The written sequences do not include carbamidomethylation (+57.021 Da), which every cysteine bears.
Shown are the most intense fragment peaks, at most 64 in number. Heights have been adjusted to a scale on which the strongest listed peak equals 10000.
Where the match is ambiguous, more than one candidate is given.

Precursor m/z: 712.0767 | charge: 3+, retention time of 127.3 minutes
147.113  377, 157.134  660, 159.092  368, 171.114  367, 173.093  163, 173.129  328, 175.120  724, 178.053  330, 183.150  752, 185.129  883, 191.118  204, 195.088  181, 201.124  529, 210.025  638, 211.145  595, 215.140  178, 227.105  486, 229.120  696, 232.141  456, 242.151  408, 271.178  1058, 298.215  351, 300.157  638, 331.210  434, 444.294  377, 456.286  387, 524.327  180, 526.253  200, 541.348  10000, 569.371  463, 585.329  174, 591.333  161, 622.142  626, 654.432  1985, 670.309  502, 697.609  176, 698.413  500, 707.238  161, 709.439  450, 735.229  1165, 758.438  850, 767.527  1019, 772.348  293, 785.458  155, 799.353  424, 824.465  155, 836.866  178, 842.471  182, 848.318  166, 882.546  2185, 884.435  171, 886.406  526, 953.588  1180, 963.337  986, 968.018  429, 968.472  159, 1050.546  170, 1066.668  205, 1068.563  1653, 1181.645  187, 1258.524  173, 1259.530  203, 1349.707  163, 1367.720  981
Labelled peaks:
m/z 541.348: y5
m/z 882.546: y8
m/z 654.432: y6
m/z 1068.563: b11
m/z 953.588: y9
m/z 271.178: y5(2+)
m/z 767.527: y7
m/z 1367.720: b14
m/z 185.129: b2
m/z 183.150: LP-28 internal
m/z 175.120: y1
m/z 229.120: DL internal
m/z 157.134: a2
m/z 300.157: GLE internal
m/z 211.145: LP internal
m/z 201.124: DL-28 internal
m/z 698.413: b7
m/z 227.105: PE internal
m/z 569.371: b6
m/z 232.141: y2
m/z 331.210: y3
m/z 456.286: b5
m/z 444.294: y4
m/z 171.114: GL internal
m/z 298.215: b3
m/z 1066.668: y10
m/z 526.253: PELAD internal
m/z 1181.645: b12
m/z 842.471: b9
m/z 524.327: y5-17
m/z 215.140: LT internal
m/z 1050.546: b11-18
m/z 1349.707: b14-18
m/z 824.465: b9-18
m/z 785.458: b8
Top candidate: LALTGLESGPELADLLPLVGR
Confidence: very strong, 99%
Chemical formula: C96H164N24O30
Monoisotopic mass: 2133.2045 Da
Precursor mass error: +1.8 ppm
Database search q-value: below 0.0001

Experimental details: The sample was digested using trypsin. The experiment used Q Exactive as its mass spectrometer.